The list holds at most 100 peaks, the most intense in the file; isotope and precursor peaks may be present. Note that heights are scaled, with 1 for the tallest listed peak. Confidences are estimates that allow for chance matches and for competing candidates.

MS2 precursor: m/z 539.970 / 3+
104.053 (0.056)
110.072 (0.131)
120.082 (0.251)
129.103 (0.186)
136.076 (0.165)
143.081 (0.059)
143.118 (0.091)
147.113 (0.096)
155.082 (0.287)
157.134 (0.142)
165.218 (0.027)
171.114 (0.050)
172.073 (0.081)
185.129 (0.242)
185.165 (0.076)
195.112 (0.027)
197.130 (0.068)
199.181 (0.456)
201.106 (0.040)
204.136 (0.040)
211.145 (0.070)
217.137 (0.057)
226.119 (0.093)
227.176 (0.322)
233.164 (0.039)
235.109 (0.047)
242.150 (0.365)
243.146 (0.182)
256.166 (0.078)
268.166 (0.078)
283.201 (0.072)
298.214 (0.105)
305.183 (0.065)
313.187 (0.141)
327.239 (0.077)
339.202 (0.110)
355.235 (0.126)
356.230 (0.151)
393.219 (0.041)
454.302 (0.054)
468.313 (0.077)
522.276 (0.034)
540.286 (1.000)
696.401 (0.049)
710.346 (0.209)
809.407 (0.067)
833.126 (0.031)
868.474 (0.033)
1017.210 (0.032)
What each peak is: y1+ at 147.113, y2+ at 204.136, y4++ at 195.112, y7+ at 710.346, y8+ at 809.407, b2+ at 172.073, b7+ at 696.401, y1-H2O+ at 129.103, a3+ at 243.146, Y immonium at 136.076
Hits:
1) NGVLQIALVGYTNAGK (prob. 90%)
PTMs: none
Molecular formula: C72H120N20O22
Order taken from the database: N1-G2, V3-A7, G10-T12, N13-A14

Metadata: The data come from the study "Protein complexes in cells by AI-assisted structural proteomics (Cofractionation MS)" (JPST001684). Organism: Bacillus subtilis subsp. subtilis str. 168. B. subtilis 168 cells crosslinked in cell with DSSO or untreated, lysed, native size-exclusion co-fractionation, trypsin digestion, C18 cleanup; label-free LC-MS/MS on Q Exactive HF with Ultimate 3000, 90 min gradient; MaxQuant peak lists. Experimental condition: strain: 168. The protease used was trypsin.